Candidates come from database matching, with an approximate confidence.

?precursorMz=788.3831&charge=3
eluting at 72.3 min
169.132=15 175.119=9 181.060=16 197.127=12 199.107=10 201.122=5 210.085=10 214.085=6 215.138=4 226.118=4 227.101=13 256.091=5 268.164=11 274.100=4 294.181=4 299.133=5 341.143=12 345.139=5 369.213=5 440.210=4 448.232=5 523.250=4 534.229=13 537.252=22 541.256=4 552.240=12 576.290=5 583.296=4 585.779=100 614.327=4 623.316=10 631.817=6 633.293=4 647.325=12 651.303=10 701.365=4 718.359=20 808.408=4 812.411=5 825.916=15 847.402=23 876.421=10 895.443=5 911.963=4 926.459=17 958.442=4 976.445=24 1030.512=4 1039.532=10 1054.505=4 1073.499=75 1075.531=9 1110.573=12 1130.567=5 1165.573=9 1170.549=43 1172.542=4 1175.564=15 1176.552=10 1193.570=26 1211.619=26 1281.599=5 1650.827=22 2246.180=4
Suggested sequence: ELGHDVKDEGLPPEEAAQMAAR
Match confidence: high, 99%
Modified residues: none
Monoisotopic mass: 2362.1223 Da
Error: +2.2 ppm
Explained intensity: 62%
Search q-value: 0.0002
Protein's organism: Mytilus edulis
Measured neutral mass: 2362.127 Da
Peak identities:
- 175.12: y1
- 199.11: internal PE-CO
- 215.14: a2
- 227.10: internal PE
- 268.16: internal GLP
- 448.23: y4
- 534.23: b5-H2O
- 537.25: y10++
- 552.24: b5
- 576.29: y5
- 585.78: y11++
- 633.29: b6-H2O
- 647.33: y6
- 651.30: b6
- 718.36: y7
- 847.40: y8
- 876.42: b8-H2O
- 958.44: b18++
- 976.45: y9
- 1073.50: y10
- 1165.57: a11
- 1170.55: y11
- 1175.56: b11-H2O
- 1176.55: b11-NH3
- 1193.57: b11

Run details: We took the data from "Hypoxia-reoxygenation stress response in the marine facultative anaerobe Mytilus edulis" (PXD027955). Sample organism: Mytilus edulis. Sample conditions: material: digestive gland mitochondria; extract: phosphoprotein enrichment; treatment: hypoxia-reoxygenation (10 min anoxia, 15 min reoxygenation). Digestion: trypsin. Instrument | Q Exactive.